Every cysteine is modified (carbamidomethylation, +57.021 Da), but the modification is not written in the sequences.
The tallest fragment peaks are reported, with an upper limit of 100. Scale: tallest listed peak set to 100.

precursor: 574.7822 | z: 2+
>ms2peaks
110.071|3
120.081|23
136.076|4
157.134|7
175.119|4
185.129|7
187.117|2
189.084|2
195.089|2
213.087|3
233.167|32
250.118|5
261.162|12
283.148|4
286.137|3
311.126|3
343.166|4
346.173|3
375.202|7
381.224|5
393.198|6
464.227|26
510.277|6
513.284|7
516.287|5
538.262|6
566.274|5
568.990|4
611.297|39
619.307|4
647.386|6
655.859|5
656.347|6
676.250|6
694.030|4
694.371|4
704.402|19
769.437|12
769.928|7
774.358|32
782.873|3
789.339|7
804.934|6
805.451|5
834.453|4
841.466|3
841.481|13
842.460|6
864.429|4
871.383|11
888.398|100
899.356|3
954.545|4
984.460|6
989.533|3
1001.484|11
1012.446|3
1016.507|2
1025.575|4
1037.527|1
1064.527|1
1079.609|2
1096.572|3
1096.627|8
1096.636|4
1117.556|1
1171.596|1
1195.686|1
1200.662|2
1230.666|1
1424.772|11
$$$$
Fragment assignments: y1 175.119, y4 464.227, y5 611.297, y6 774.358, y7 888.398, y8 1001.484, b2 261.162, b3 375.202, b4 538.262, y7-NH3 871.383, y8-NH3 984.460, a2 233.167, p-NH3²⁺ 566.274, Imm-F 120.081, Imm-Y 136.076
Candidate peptides:
- FLNYFASMR (prob. 99%)
Calculated monoisotopic mass: 1147.5485 Da
Error: +1.2 ppm
Intensity explained: 55%
Observed mass: 1147.550 Da

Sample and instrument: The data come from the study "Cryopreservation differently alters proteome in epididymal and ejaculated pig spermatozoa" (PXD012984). This one is from Sus scrofa domesticus. Sample details: material: spermatozoa. Digestion of the proteins employed trypsin. Acquired on TripleTOF 5600.